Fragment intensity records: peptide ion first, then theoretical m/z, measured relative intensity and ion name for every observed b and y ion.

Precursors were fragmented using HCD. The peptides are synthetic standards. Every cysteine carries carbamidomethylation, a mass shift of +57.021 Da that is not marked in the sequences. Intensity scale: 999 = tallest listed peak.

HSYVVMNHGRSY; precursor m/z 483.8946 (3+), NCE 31
182.081 <739> "y_1"; 225.098 <440> "b_2"; 269.113 <70> "y_2"; 310.151 <509> "y_5²⁺"; 367.172 <180> "y_6²⁺"; 388.162 <240> "b_3"; 425.214 <50> "y_3"; 432.693 <180> "y_7²⁺"
482.236 <999> "y_4"; 487.230 <669> "b_4"; 531.761 <140> "y_9²⁺"; 586.298 <460> "b_5"; 613.293 <160> "y_10²⁺"; 619.295 <529> "y_5"; 656.809 <290> "y_11²⁺"; 717.339 <140> "b_6"
733.338 <539> "y_6"; 831.382 <80> "b_7"; 864.378 <370> "y_7"; 963.447 <200> "y_8"; 1062.515 <60> "y_9"

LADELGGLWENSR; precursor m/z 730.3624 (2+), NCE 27
175.119 <20> "y_1"; 185.128 <130> "b_2"; 262.151 <40> "y_2"; 300.155 <210> "b_3"; 376.194 <100> "y_3"; 429.198 <370> "b_4"; 505.237 <170> "y_4"; 516.267 <40> "y_9²⁺"
542.282 <120> "b_5"; 599.304 <30> "b_6"; 638.302 <40> "y_11²⁺"; 656.325 <60> "b_7"; 673.820 <10> "y_12²⁺"; 691.316 <380> "y_5"; 769.409 <40> "b_8"; 804.400 <90> "y_6"
861.421 <270> "y_7"; 918.443 <999> "y_8"; 955.488 <10> "b_9"; 1031.527 <230> "y_9"; 1160.569 <60> "y_10"; 1198.574 <10> "b_11"; 1275.596 <110> "y_11"; 1346.634 <20> "y_12"

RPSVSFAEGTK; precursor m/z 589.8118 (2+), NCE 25
147.113 <519> "y_1"; 248.160 <230> "y_2"; 254.161 <80> "b_2"; 305.182 <989> "y_3"; 373.203 <40> "b_7²⁺"; 434.225 <190> "y_4"; 437.725 <100> "b_8²⁺"; 440.262 <60> "b_4"
466.235 <170> "b_9²⁺"; 505.262 <120> "y_5"; 511.761 <90> "y_10²⁺"; 516.759 <140> "b_10²⁺"; 527.294 <40> "b_5"; 674.362 <130> "b_6"; 739.362 <50> "y_7"; 745.399 <290> "b_7"
874.442 <999> "b_8"; 925.463 <60> "y_9"; 931.463 <430> "b_9"; 1022.515 <390> "y_10"; 1032.511 <569> "b_10"

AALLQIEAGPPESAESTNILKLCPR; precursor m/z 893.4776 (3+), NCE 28
143.081 <20> "b_2"; 175.119 <30> "y_1"; 256.166 <430> "b_3"; 272.172 <70> "y_2"; 369.250 <180> "b_4"; 432.202 <130> "y_3"; 497.308 <190> "b_5"; 545.286 <100> "y_4"
610.392 <80> "b_6"; 673.381 <100> "y_5"; 744.896 <30> "y_13²⁺"; 786.465 <90> "y_6"; 810.472 <40> "b_8"; 857.943 <110> "y_15²⁺"; 867.493 <40> "b_9"; 899.549 <30> "y_7"
906.470 <999> "y_16²⁺"; 934.980 <659> "y_17²⁺"; 970.499 <360> "y_18²⁺"; 1013.592 <40> "y_8"; 1035.020 <390> "y_19²⁺"; 1091.562 <300> "y_20²⁺"; 1114.640 <30> "y_9"; 1155.592 <120> "y_21²⁺"
1201.672 <80> "y_10"; 1212.134 <30> "y_22²⁺"; 1330.715 <60> "y_11"; 1401.752 <40> "y_12"; 1488.784 <60> "y_13"; 1617.827 <20> "y_14"; 1714.879 <60> "y_15"; 1811.932 <20> "y_16"

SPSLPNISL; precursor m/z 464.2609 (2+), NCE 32
132.102 <879> "y_1"; 185.092 <240> "b_2"; 219.134 <889> "y_2"; 272.124 <240> "b_3"; 385.208 <300> "b_4"; 482.261 <110> "b_5"; 596.304 <999> "b_6"; 709.388 <110> "b_7"

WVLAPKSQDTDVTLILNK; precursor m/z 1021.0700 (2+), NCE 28
261.156 <422> "y_2"; 286.155 <619> "b_2"; 374.240 <605> "y_3"; 399.239 <492> "b_3"; 470.276 <338> "b_4"; 487.324 <253> "y_4"; 621.312 <211> "b_11²⁺"; 701.456 <155> "y_6"
721.370 <295> "b_13²⁺"; 786.436 <999> "y_14²⁺"; 800.524 <211> "y_7"; 821.954 <366> "y_15²⁺"; 878.496 <338> "y_16²⁺"; 1241.616 <155> "b_11"; 1340.684 <183> "b_12"; 1346.716 <324> "y_12"
1554.816 <324> "b_14"; 1571.864 <816> "y_14"; 1667.900 <225> "b_15"; 1780.984 <197> "b_16"

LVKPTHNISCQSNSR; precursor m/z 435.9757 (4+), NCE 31
175.119 <240> "y_1"; 213.160 <280> "b_2"; 232.117 <20> "y_4²⁺"; 262.151 <330> "y_2"; 330.863 <30> "b_9³⁺"; 338.711 <20> "b_6²⁺"; 376.194 <829> "y_3"; 395.732 <430> "b_7²⁺"
452.274 <230> "b_8²⁺"; 463.226 <999> "y_4"; 495.790 <310> "b_9²⁺"; 575.805 <120> "b_10²⁺"; 591.284 <120> "y_5"; 676.414 <60> "b_6"; 790.457 <70> "b_7"; 838.347 <20> "y_7"
903.541 <50> "b_8"

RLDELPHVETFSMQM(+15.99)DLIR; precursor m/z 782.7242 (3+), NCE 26
175.119 <285> "y_1"; 431.233 <999> "b_7²⁺"; 480.767 <571> "b_8²⁺"; 545.288 <714> "b_9²⁺"; 595.812 <428> "b_10²⁺"; 627.346 <285> "b_5"; 669.346 <285> "b_11²⁺"; 712.862 <285> "b_12²⁺"
791.408 <285> "y_6"; 861.458 <285> "b_7"; 922.448 <285> "y_7"; 1009.481 <428> "y_8"; 1156.549 <143> "y_9"; 1257.597 <285> "y_10"; 1386.639 <285> "y_11"

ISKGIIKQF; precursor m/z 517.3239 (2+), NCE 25
166.086 <260> "y_1"; 201.123 <170> "b_2"; 294.145 <320> "y_2"; 329.218 <100> "b_3"; 370.755 <10> "b_7²⁺"; 386.240 <100> "b_4"; 417.266 <999> "y_7²⁺"; 422.240 <350> "y_3"
434.784 <659> "b_8²⁺"; 460.782 <929> "y_8²⁺"; 499.324 <340> "b_5"; 535.324 <340> "y_4"; 612.408 <370> "b_6"; 648.408 <70> "y_5"; 705.429 <679> "y_6"; 740.503 <529> "b_7"
833.524 <280> "y_7"; 868.561 <80> "b_8"; 920.556 <250> "y_8"

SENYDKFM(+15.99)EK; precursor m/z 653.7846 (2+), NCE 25
147.113 <119> "y_1"; 217.082 <373> "b_2"; 276.155 <104> "y_2"; 331.125 <239> "b_3"; 423.191 <119> "y_3"; 488.726 <45> "y_7²⁺"; 494.188 <75> "b_4"; 545.747 <999> "y_8²⁺"
570.259 <224> "y_4"; 609.215 <134> "b_5"; 610.269 <119> "y_9²⁺"; 698.354 <283> "y_5"; 737.310 <30> "b_6"; 813.381 <328> "y_6"; 884.378 <60> "b_7"; 976.444 <224> "y_7"
1031.414 <75> "b_8"; 1090.487 <253> "y_8"; 1160.456 <89> "b_9"

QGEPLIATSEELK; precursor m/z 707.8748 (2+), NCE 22
186.087 <176> "b_2"; 315.130 <764> "b_3"; 550.814 <411> "y_10²⁺"; 605.314 <118> "y_5"; 638.351 <176> "b_6"; 706.362 <294> "y_6"; 777.399 <823> "y_7"; 890.483 <353> "y_8"
1100.620 <999> "y_10"

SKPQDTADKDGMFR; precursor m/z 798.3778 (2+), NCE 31
175.119 <20> "y_1"; 216.134 <40> "b_2"; 510.249 <110> "y_4"; 556.273 <20> "b_5"; 578.259 <10> "y_10²⁺"; 625.276 <30> "y_5"; 642.288 <40> "y_11²⁺"; 690.814 <999> "y_12²⁺"
753.371 <70> "y_6"; 754.862 <20> "y_13²⁺"; 843.384 <20> "b_8"; 868.398 <30> "y_7"; 939.435 <40> "y_8"; 1040.483 <60> "y_9"; 1155.510 <90> "y_10"; 1283.568 <20> "y_11"
1380.621 <100> "y_12"

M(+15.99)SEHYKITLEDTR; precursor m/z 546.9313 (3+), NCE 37
175.119 <90> "y_1"; 235.075 <50> "b_2"; 276.167 <999> "y_2"; 364.117 <70> "b_3"; 391.194 <100> "y_3"; 396.671 <20> "b_6²⁺"; 453.213 <20> "b_7²⁺"; 501.176 <60> "b_4"
520.236 <270> "y_4"; 633.320 <270> "y_5"; 638.338 <40> "y_10²⁺"; 664.240 <50> "b_5"; 734.368 <400> "y_6"; 746.376 <10> "y_12²⁺"; 792.334 <50> "b_6"; 847.452 <130> "y_7"
905.419 <10> "b_7"; 975.547 <60> "y_8"; 1138.610 <30> "y_9"

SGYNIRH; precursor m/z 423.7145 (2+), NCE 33
145.061 <150> "b_2"; 156.077 <999> "y_1"; 270.156 <40> "y_4²⁺"; 308.124 <70> "b_3"; 312.178 <210> "y_2"; 351.688 <130> "y_5²⁺"; 380.198 <130> "y_6²⁺"; 422.167 <40> "b_4"
425.262 <300> "y_3"; 539.305 <869> "y_4"; 691.352 <80> "b_6"; 702.368 <260> "y_5"; 759.390 <210> "y_6"